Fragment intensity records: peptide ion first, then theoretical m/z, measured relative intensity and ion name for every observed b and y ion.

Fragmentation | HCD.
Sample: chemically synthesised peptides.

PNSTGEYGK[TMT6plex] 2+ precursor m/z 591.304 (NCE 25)
{596.361, 100} [y3]
{433.297, 85} [y2]
{212.103, 76} [b2]
{299.135, 38} [b3]
{376.276, 14} [y1]
{400.183, 12} [b4]
{586.247, 12} [b6]
{542.777, 6} [y8++]
{485.756, 4} [y7++]
{442.240, 3} [y6++]
{457.204, 3} [b5]

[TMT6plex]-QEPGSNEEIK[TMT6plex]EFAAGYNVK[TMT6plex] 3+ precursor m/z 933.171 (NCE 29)
{923.983, 100} [b12++]
{376.276, 88} [y1]
{1156.120, 86} [y17++]
{487.271, 82} [b2]
{358.229, 40} [b1]
{880.509, 37} [y6]
{850.449, 36} [b11++]
{951.546, 32} [y7]
{959.502, 28} [b13++]
{995.020, 28} [b14++]
{1098.615, 28} [y8]
{1220.642, 27} [y18++]
{809.472, 26} [y5]
{1227.657, 24} [y9]
{589.387, 23} [y3]
{785.927, 20} [b10++]
{475.344, 19} [y2]
{1162.084, 19} [b17++]
{792.961, 17} [y10++]
{1100.506, 17} [b8]
{1105.062, 16} [b16++]
{1023.531, 15} [b15++]
{849.503, 12} [y11++]
{1211.618, 12} [b18++]

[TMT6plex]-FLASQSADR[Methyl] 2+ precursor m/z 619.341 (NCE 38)
{189.135, 100} [y1]
{377.239, 42} [b1]
{490.323, 24} [b2]
{561.360, 22} [b3]
{861.442, 15} [y8]
{748.358, 14} [y7]
{1049.547, 14} [b8]
{648.392, 12} [b4]
{677.321, 9} [y6]
{776.450, 8} [b5]
{863.482, 6} [b6]
{462.231, 4} [y4]
{304.162, 3} [y2]
{375.199, 3} [y3]
{590.289, 3} [y5]
{934.520, 3} [b7]